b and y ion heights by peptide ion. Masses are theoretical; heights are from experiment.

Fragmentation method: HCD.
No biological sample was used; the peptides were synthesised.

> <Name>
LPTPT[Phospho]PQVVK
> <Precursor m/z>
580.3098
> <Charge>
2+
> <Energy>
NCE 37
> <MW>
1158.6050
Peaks
[570.361]=100 y5+
[424.717]=59 y7++
[848.428]=41 y7+
[147.113]=39 y1+
[211.144]=35 b2+
[246.181]=21 y2+
[312.192]=19 b3+
[949.475]=14 y8+
[345.250]=12 y3+
[523.768]=9 y9++
[815.370]=8 b7+
[914.438]=6 b8+
[590.259]=4 b5+
[475.241]=3 y8++
[1046.528]=3 y9+

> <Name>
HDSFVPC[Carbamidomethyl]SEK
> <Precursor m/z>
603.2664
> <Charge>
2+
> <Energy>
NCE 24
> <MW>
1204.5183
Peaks
[620.271]=100 y5+
[253.093]=75 b2+
[586.262]=65 b5+
[953.440]=56 y8+
[1068.467]=46 y9+
[487.194]=11 b4+
[147.113]=10 y1+
[340.125]=10 b3+
[719.339]=9 y6+
[866.408]=8 y7+
[1059.420]=8 b9+
[363.187]=6 y3+
[276.155]=5 y2+
[930.377]=4 b8+
[843.345]=3 b7+
[523.218]=2 y4+

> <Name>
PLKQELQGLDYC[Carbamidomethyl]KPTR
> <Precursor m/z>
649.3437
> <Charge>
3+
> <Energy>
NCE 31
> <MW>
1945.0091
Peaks
[373.219]=100 y3+
[868.443]=88 y14++
[939.435]=83 y7+
[1109.541]=66 y9+
[824.408]=63 y6+
[661.345]=56 y5+
[804.396]=51 y13++
[501.314]=49 y4+
[211.144]=44 b2+
[412.708]=39 y6++
[175.119]=32 y1+
[740.367]=29 y12++
[555.274]=24 y9++
[675.845]=24 y11++
[619.303]=22 y10++
[924.985]=20 y15++
[470.221]=17 y7++
[561.811]=17 b10++
[1237.599]=17 y10+
[331.176]=15 y5++
[467.298]=15 b4+
[596.340]=15 b5+
[1052.519]=15 y8+
[339.239]=12 b3+
[643.343]=12 b11++
[526.763]=10 y8++
[709.424]=10 b6+
[837.483]=10 b7+
[894.504]=10 b8+
[1122.615]=10 b10+
[1350.683]=10 y11+
[276.167]=7 y2+
[1479.726]=7 y12+
[355.216]=5 b6++
[447.756]=5 b8++
[1007.588]=5 b9+
[419.245]=2 b7++
[723.358]=2 b12++

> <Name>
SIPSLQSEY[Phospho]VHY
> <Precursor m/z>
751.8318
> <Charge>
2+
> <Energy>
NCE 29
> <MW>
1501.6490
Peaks
[651.774]=100 y10++
[877.313]=14 y6+
[1302.540]=11 y10+
[1205.487]=7 y9+
[1118.455]=6 y8+
[319.140]=4 y2+
[201.123]=3 b2+
[298.176]=3 b3+
[790.281]=3 y5+
[559.731]=2 y8++
[661.238]=2 y4+
[1005.371]=2 y7+

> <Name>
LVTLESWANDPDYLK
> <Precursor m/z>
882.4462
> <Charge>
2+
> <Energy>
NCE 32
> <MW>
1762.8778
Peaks
[635.340]=100 y5+
[1208.558]=41 y10+
[935.447]=38 y8+
[213.160]=36 b2+
[314.207]=32 b3+
[1337.601]=21 y11+
[1121.526]=19 y9+
[864.410]=16 y7+
[423.260]=14 y3+
[147.113]=13 y1+
[750.367]=10 y6+
[1551.733]=10 y13+
[260.197]=9 y2+
[427.292]=6 b4+
[1450.685]=6 y12+
[1014.525]=5 b9+
[556.334]=4 b5+
[643.366]=3 b6+

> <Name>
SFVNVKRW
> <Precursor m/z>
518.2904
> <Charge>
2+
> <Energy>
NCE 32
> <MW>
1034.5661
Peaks
[702.405]=100 y5+
[801.473]=82 y6+
[235.108]=74 b2+
[205.097]=48 y1+
[401.240]=40 y6++
[489.293]=34 y3+
[588.362]=25 y4+
[361.198]=14 y2+
[474.774]=14 y7++
[334.176]=12 b3+
[351.706]=10 y5++
[448.219]=5 b4+

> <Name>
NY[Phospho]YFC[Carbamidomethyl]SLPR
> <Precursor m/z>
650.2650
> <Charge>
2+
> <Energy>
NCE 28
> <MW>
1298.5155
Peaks
[942.450]=100 y7+
[358.080]=88 b2+
[779.387]=71 y6+
[632.318]=66 y5+
[272.172]=56 y2+
[472.288]=34 y4+
[521.143]=30 b3+
[1185.480]=11 y8+
[175.119]=9 y1+
[385.256]=8 y3+
[668.212]=6 b4+
[390.197]=2 y6++

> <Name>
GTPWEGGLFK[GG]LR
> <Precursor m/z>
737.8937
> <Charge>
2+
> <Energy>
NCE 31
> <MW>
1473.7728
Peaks
[658.859]=100 y10++
[904.536]=70 y7+
[1033.579]=64 y8+
[1219.658]=18 y9+
[677.409]=14 y4+
[847.515]=13 y6+
[530.341]=6 y3+
[610.333]=6 y9++
[1316.711]=6 y10+
[175.119]=5 y1+
[288.203]=5 y2+
[790.493]=5 y5+
[571.251]=3 b5+
[159.076]=2 b2+
[442.208]=2 b4+
[709.383]=2 y11++

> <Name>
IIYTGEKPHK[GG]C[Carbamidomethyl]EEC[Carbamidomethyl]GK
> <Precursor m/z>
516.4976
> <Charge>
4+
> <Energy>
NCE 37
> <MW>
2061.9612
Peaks
[837.372]=100 y13++
[1258.530]=72 y9+
[786.848]=71 y12++
[629.769]=45 y9++
[147.113]=40 y1+
[693.816]=38 y10++
[364.165]=35 y3+
[1024.419]=27 y7+
[782.281]=26 y6+
[204.134]=23 y2+
[558.584]=23 y13+++
[493.208]=17 y4+
[758.338]=17 y11++
[918.904]=17 y14++
[581.242]=16 y8++
[227.175]=15 b2+
[1161.478]=14 y8+

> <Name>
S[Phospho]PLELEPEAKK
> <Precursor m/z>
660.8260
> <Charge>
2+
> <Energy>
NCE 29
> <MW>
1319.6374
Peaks
[943.509]=100 y8+
[472.258]=62 y8++
[577.327]=41 y10++
[814.467]=40 y7+
[572.340]=39 y5+
[701.383]=20 y6+
[147.113]=19 y1+
[378.142]=18 b3+
[346.245]=10 y3+
[507.185]=10 b4+
[528.800]=10 y9++
[1056.594]=9 y9+
[275.208]=6 y2+
[1174.539]=4 b10+

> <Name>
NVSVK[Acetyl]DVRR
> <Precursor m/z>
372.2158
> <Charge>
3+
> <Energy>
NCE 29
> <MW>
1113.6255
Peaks
[451.264]=100 y7++
[215.648]=30 y3++
[407.748]=21 y6++
[358.214]=17 y5++
[500.799]=14 y8++
[175.119]=10 y1+
[214.119]=4 b2+
[273.161]=4 y4++
[430.288]=3 y3+
[545.315]=2 y4+
[715.421]=2 y5+

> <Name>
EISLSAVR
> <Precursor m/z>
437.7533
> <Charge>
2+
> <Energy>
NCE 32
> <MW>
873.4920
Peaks
[632.373]=100 y6+
[432.257]=96 y4+
[545.341]=22 y5+
[175.119]=18 y1+
[345.224]=17 y3+
[243.134]=6 b2+
[274.187]=6 y2+
[273.174]=1 y5++
[330.166]=1 b3+
[745.457]=1 y7+